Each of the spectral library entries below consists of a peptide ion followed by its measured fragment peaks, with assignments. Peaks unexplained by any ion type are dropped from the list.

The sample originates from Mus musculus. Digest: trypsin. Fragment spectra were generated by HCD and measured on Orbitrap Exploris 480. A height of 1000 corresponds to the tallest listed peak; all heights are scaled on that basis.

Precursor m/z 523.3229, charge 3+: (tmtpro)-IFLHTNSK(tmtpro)
120.081; 415 <imm F>,
202.083; 122 <internal NS>,
305.216; 294 <intact tag>,
390.305; 113 <a1+>,
418.300; 458 <b1+>,
451.322; 312 <y1+>,
458.784; 72 <b5++>,
537.375; 80 <a2+>,
538.354; 268 <y2+>,
565.370; 960 <b2+>,
650.461; 77 <a3+>,
652.398; 300 <y3+>,
678.455; 1000 <b3+>,
753.445; 293 <y4+>
Match probability: 0.99

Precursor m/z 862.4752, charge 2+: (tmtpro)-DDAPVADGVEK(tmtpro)
305.216; 185 <intact tag>,
383.195; 55 <internal DAPV>,
420.245; 213 <b1+>,
451.323; 450 <y1+>,
535.272; 1000 <b2+>,
562.356; 36 <y2-H2O+>,
578.315; 71 <a3+>,
580.366; 288 <y2+>,
606.310; 623 <b3+>,
679.437; 65 <y3+>,
703.362; 156 <b4+>,
736.458; 661 <y4+>,
774.436; 163 <a5+>,
802.434; 319 <b5+>,
851.485; 201 <y5+>,
853.468; 53 <precursor-H2O++>,
873.468; 168 <b6+>,
922.524; 329 <y6+>,
988.497; 551 <b7+>,
1021.594; 63 <y7+>,
1045.519; 139 <b8+>,
1100.635; 47 <y8-H2O+>,
1118.646; 396 <y8+>,
1144.588; 164 <b9+>,
1189.681; 260 <y9+>,
1273.635; 116 <b10+>,
1304.710; 96 <y10+>
Match probability: 0.99

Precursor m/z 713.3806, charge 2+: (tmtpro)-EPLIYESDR
136.077; 205 <imm Y>,
157.110; 53 <y1-H2O+>,
158.094; 86 <y1-NH3+>,
175.120; 1000 <y1+>,
305.217; 98 <intact tag>,
324.230; 150 <internal PLI>,
377.180; 176 <y3+>,
406.264; 154 <a1+>,
434.259; 517 <b1+>,
506.224; 79 <y4+>,
531.315; 59 <b2+>,
616.403; 72 <a3+>,
644.398; 268 <b3+>,
652.261; 57 <y5-NH3+>,
669.287; 134 <y5+>,
729.487; 93 <a4+>,
757.482; 260 <b4+>,
782.370; 60 <y6+>,
920.548; 109 <b5+>,
975.487; 64 <y8-NH3+>,
992.510; 887 <y8+>,
1049.582; 62 <b6+>
Match probability: 0.90

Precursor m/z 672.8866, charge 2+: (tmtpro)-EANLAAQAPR
158.093; 157 <y1-NH3+>,
175.120; 256 <y1+>,
255.147; 860 <y2-NH3+>,
272.173; 553 <y2+>,
305.216; 180 <intact tag>,
326.184; 337 <y3-NH3+>,
343.211; 127 <y3+>,
406.266; 118 <a1+>,
434.259; 382 <b1+>,
471.270; 175 <y4+>,
505.297; 175 <b2+>,
542.307; 163 <y5+>,
613.344; 208 <y6+>,
619.341; 1000 <b3+>,
704.429; 86 <a4+>,
726.429; 193 <y7+>,
732.426; 416 <b4+>,
803.465; 479 <b5+>,
823.445; 116 <y8-NH3+>,
840.473; 210 <y8+>,
874.501; 482 <b6+>,
911.511; 961 <y9+>,
1002.559; 288 <b7+>,
1073.602; 99 <b8+>,
1074.602; 112 <b8+ isotope>
Match probability: 0.99

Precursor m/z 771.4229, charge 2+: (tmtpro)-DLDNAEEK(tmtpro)
305.216; 648 <intact tag>,
420.244; 858 <b1+>,
451.323; 1000 <y1+>,
505.334; 122 <a2+>,
533.328; 322 <b2+>,
562.356; 140 <y2-H2O+>,
580.366; 590 <y2+>,
648.356; 996 <b3+>,
709.409; 440 <y3+>,
734.403; 98 <a4+>,
762.399; 686 <b4+>,
762.913; 372 <precursor-NH3++>,
780.446; 354 <y4+>,
805.444; 145 <a5+>,
833.438; 573 <b5+>,
894.493; 591 <y5+>,
934.488; 172 <a6+>,
962.482; 755 <b6+>,
1009.517; 296 <y6+>,
1063.528; 237 <a7+>,
1091.523; 667 <b7+>,
1122.604; 386 <y7+>
Match probability: 0.99